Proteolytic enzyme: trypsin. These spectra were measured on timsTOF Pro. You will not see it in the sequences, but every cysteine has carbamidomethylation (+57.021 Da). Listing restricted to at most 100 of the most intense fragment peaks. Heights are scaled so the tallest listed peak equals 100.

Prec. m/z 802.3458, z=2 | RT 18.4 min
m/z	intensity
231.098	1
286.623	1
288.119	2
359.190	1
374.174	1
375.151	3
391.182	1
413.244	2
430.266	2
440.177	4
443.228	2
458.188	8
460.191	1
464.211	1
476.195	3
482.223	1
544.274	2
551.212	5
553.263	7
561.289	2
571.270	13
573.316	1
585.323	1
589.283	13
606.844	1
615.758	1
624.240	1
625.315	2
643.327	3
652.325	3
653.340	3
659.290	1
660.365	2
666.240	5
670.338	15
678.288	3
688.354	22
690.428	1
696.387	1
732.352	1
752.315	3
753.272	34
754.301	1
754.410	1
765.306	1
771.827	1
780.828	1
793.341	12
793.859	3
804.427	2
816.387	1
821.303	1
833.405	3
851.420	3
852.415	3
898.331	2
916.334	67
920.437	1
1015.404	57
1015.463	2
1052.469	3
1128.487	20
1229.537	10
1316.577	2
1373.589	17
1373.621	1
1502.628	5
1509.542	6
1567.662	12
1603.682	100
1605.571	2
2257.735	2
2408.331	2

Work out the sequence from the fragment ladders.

A precursor at m/z 802.3458 with charge 2+ means a neutral mass of 1602.677 Da.

The y ions, taken from the C-terminus, build up from water plus a proton (19.018):
y? 391.182: +372.164 = tentatively W + W
y? 551.212: +160.030 = C(+57.02)
y? 666.240: +115.028 = D
y? 753.272: +87.032 = S
y? 916.334: +163.062 = Y
y? 1015.404: +99.070 = V
y? 1128.487: +113.083 = L/I
y? 1229.537: +101.050 = T
y? 1316.577: +87.040 = S
y? 1373.589: +57.012 = G
y? 1502.628: +129.039 = E
End of the y ladder to MH+: 101.06 = T

The b ladder begins at 1.007 (a proton) and is read from the N-terminus:
b2 231.098: +230.091 = possibly E + T, or M + V (order not shown)
b3 288.119: +57.021 = G
b4 375.151: +87.032 = S
b5 476.195: +101.044 = T
b6 589.283: +113.088 = L/I
b7 688.354: +99.071 = V
b8 851.420: +163.066 = Y

Sequence with mass gaps: TEGSTLVYSDC(372.164 Da). Each L may be isoleucine.

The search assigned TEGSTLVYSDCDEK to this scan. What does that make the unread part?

372.164 Da is DEK, whose residues add up to 372.164.
Total: 1602.672 Da calculated, 1602.677 Da from the precursor.

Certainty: 99%
Peak identities: 231.098 (b2+), 288.119 (b3+), 359.190 (int. GSTL), 375.151 (b4+), 391.182 (y3+), 458.188 (b5-H2O+), 476.195 (b5+), 551.212 (y4+), 561.289 (a6+), 571.270 (b6-H2O+), 589.283 (b6+), 666.240 (y5+), 670.338 (b7-H2O+), 678.288 (y12-H2O++), 688.354 (b7+), 753.272 (y6+), 793.341 (p-H2O++), 833.405 (b8-H2O+), 851.420 (b8+), 898.331 (y7-H2O+), 916.334 (y7+), 920.437 (b9-H2O+), 1015.404 (y8+), 1128.487 (y9+), 1229.537 (y10+), 1316.577 (y11+), 1373.589 (y12+), 1502.628 (y13+), 1603.682 (p+)